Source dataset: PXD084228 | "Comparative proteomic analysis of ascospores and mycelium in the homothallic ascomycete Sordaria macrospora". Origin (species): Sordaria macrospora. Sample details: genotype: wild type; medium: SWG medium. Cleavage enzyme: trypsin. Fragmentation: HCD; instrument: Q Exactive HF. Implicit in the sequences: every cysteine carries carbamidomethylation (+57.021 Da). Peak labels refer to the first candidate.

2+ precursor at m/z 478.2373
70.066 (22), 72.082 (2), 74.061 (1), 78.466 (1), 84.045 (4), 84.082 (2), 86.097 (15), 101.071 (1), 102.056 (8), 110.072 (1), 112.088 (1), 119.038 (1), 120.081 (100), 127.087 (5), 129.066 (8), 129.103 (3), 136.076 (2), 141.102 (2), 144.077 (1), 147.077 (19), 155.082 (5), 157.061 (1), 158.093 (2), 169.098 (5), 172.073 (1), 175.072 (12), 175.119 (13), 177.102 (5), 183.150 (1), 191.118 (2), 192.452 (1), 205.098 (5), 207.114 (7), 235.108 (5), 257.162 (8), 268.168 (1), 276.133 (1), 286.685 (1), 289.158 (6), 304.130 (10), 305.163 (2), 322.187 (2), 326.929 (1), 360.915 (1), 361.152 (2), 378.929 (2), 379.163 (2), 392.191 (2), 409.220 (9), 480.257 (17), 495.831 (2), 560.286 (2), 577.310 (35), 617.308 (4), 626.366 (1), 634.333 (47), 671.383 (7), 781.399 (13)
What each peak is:
mz,ion
120.081,immonium F
634.333,y6
577.310,y5
70.066,immonium P
147.077,a2
480.257,y4
781.399,y7
175.119,y1
175.072,b2
304.130,b3-H2O
409.220,y3
207.114,internal-SF-CO
289.158,y5++
235.108,internal-SF
205.098,internal-FG
177.102,internal-FG-CO
127.087,internal-GP-CO
169.098,internal-PA
155.082,internal-GP
617.308,y6-NH3
322.187,y2
158.093,y1-NH3
560.286,y5-NH3
305.163,y2-NH3
379.163,b4
361.152,b4-H2O
392.191,y3-NH3
141.102,internal-PA-CO
157.061,b2-H2O
112.088,immonium R-NH3
Suggested sequence: SSFGPASFR, very high, 99%
Mods: none | Molecular formula: C43H62N12O13 | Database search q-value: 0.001 | Taxon: Sordaria macrospora | Peptide ends: one end was not made by the enzyme | Order not fixed by the main ion series: none